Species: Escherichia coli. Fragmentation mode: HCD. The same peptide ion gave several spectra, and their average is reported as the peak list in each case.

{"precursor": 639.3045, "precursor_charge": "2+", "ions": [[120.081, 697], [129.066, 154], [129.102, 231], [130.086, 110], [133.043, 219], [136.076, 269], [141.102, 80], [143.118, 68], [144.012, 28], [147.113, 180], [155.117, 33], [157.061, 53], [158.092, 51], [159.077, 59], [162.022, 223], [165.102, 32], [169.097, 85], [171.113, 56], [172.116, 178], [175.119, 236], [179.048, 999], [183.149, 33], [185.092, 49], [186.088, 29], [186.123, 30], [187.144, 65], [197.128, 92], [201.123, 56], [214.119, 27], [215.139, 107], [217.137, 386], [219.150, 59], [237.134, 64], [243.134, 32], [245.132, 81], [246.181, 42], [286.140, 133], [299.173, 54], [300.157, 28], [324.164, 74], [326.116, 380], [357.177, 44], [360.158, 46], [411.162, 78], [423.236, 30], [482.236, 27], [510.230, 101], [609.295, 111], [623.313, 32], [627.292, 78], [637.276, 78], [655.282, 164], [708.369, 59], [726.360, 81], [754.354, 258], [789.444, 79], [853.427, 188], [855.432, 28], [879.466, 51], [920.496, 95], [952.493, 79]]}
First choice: MLDASHVVVFC(+57.02) (confidence 99%)
Elemental formula: C56H88N14O16S2 | Calculated monoisotopic mass: 1276.5944 Da | Species: Escherichia coli
Interpreted peaks:
Imm-F: 120.08
Imm-C(cam): 133.04
internal AS: 159.08
y1: 179.05
a2: 217.14
internal HV: 237.13
b2: 245.13
internal LDA: 300.16
internal SHV: 324.16
y2: 326.12
b3: 360.16
internal DASH: 411.16
internal SHVV: 423.24
a6: 627.29
b6-H2O: 637.28
b6: 655.28
a7: 726.36
b7: 754.35
b8: 853.43
b9: 952.49